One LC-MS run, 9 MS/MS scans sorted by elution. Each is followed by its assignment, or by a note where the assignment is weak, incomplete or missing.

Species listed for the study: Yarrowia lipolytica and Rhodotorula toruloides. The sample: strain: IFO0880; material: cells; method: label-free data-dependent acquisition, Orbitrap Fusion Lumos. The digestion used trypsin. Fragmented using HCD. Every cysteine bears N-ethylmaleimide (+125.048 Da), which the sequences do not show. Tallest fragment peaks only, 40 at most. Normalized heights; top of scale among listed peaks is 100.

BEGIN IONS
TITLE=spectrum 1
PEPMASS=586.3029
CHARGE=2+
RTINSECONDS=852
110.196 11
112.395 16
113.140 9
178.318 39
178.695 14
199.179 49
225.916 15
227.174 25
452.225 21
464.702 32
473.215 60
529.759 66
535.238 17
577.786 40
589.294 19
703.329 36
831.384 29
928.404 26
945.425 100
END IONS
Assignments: 945.425 [y7] | 529.759 [y8^2] | 473.215 [y7^2] | 199.179 [a2] | 577.786 [parent-NH3^2] | 703.329 [y5] | 464.702 [y7-NH3^2] | 831.384 [y6] | 928.404 [y7-NH3] | 227.174 [b2] | 452.225 [y3]
Sequence: IINQNHYNR
How sure: 0.95

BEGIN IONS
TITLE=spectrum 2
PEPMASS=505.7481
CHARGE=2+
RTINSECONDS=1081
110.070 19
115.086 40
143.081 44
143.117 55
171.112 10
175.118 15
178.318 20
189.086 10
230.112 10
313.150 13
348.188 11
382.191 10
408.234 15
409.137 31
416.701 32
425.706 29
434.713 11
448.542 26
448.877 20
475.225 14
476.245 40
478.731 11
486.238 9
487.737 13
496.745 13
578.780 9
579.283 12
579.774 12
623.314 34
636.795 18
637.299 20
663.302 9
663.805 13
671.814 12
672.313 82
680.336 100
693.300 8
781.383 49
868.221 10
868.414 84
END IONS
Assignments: no assignments
Sequence: unassigned

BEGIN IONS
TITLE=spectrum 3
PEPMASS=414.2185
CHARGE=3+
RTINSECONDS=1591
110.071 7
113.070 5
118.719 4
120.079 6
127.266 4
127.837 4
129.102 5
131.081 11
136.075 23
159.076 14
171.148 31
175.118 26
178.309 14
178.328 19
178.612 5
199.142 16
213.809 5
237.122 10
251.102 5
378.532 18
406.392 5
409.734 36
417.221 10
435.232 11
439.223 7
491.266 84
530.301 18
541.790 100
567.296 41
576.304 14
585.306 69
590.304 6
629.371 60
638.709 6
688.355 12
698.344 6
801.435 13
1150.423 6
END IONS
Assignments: 541.790 [y8^2] | 491.266 [y7^2] | 585.306 [y9^2] | 409.734 [y6^2] | 175.118 [y1] | 136.075 [imm(Y)] | 576.304 [y9-H2O^2] | 159.076 [b2] | 801.435 [y6-NH3] | 688.355 [y5-NH3] | 435.232 [y3] | 131.081 [a2] | 417.221 [y3-H2O]
Sequence: ASTYLNRPYR
How sure: 0.99

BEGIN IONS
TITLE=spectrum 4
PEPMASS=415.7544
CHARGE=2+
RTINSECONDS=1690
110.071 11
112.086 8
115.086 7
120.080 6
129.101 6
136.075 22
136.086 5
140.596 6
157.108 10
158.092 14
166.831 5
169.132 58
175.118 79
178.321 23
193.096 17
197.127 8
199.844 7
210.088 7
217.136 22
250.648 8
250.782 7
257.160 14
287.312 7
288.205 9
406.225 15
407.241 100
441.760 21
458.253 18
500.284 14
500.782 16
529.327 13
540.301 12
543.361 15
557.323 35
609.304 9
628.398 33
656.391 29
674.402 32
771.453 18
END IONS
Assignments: 407.241 [parent-NH3^2] | 175.118 [y1] | 557.323 [b5] | 628.398 [a6] | 674.402 [y6] | 656.391 [b6] | 458.253 [b4] | 543.361 [y5] | 158.092 [y1-NH3] | 257.160 [y2-NH3] | 529.327 [a5] | 540.301 [b5-NH3] | 157.108 [y1-H2O] | 112.086 [imm(R-NH3)]
Sequence: RMGIVVR
How sure: 0.90

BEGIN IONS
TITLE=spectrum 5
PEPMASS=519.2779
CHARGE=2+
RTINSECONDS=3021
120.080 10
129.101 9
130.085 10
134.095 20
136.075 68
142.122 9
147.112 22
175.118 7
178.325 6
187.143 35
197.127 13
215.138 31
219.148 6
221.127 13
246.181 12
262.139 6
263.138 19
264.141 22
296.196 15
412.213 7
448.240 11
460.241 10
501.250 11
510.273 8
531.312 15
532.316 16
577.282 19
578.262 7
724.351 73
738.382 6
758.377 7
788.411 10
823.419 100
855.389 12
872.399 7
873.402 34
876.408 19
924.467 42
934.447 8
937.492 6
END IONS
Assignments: 823.419 [y7] | 724.351 [y6] | 924.467 [y8] | 187.143 [a2] | 215.138 [b2] | 147.112 [y1] | 577.282 [y5] | 296.196 [b3-H2O] | 197.127 [b2-H2O] | 448.240 [y4] | 120.080 [imm(F)] | 130.085 [y1-NH3] | 129.101 [y1-H2O] | 510.273 [parent-H2O^2] | 412.213 [y7^2] | 262.139 [y2]
Sequence: LTVFESVDK
How sure: 0.99

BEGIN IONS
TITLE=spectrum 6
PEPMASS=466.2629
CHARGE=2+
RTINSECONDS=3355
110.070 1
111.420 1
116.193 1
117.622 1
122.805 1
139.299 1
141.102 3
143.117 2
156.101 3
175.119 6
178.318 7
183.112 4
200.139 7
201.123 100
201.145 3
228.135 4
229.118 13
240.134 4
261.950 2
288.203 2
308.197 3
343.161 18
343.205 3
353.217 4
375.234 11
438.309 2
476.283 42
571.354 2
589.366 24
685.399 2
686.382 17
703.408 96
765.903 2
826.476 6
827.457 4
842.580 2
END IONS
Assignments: 201.123 [a2] | 703.408 [y6] | 476.283 [y4] | 589.366 [y5] | 343.161 [b3] | 686.382 [y6-NH3] | 229.118 [b2] | 375.234 [y3] | 200.139 [internal-IN-CO] | 175.119 [y1] | 228.135 [internal-IN] | 343.205 [y6-H2O^2] | 288.203 [y2] | 685.399 [y6-H2O] | 571.354 [y5-H2O]
Sequence: DINLTSLR
How sure: 0.98

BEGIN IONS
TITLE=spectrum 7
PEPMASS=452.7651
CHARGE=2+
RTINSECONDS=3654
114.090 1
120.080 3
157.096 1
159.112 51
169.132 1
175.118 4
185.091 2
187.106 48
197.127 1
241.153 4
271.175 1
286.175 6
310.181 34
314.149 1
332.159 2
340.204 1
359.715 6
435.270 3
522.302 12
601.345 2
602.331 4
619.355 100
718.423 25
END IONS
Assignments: 619.355 [y5] | 159.112 [a2] | 187.106 [b2] | 310.181 [y5^2] | 718.423 [y6] | 522.302 [y4] | 286.175 [b3] | 359.715 [y6^2] | 175.118 [y1] | 602.331 [y5-NH3] | 435.270 [y3] | 120.080 [imm(F)] | 601.345 [y5-H2O] | 332.159 [internal-PSF] | 185.091 [internal-PS] | 314.149 [internal-PSF-H2O] | 157.096 [internal-PS-CO] | 197.127 [internal-VP] | 169.132 [internal-VP-CO] | 271.175 [y2-NH3]
Sequence: SVVPSFLR
How sure: 0.95

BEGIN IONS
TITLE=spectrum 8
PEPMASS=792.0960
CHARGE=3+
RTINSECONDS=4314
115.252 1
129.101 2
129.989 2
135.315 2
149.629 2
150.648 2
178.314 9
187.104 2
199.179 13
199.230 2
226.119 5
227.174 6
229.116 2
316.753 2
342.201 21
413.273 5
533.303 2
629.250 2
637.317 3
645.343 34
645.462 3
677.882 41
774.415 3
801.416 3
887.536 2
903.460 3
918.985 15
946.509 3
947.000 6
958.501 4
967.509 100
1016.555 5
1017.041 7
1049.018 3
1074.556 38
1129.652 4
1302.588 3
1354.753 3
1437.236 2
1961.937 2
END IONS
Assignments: 967.509 [y17^2] | 1074.556 [y19^2] | 342.201 [b3] | 918.985 [y16^2] | 199.179 [a2] | 1017.041 [y18^2] | 227.174 [b2] | 226.119 [internal-PQ] | 1016.555 [b9-H2O] | 958.501 [y17-H2O^2] | 229.116 [internal-ID] | 533.303 [y4] | 129.101 [y1-H2O]
Sequence: LIDVPPQDRPGQEPTVVSLWK
How sure: 0.90

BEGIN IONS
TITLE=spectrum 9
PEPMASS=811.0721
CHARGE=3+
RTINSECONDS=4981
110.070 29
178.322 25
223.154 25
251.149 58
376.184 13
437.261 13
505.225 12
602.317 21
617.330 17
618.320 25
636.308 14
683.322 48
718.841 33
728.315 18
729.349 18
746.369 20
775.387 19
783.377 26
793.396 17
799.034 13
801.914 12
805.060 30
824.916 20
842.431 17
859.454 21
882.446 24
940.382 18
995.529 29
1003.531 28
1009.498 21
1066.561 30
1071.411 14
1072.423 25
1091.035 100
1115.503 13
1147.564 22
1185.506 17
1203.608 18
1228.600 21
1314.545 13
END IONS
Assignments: no assignments
Sequence: no peptide assigned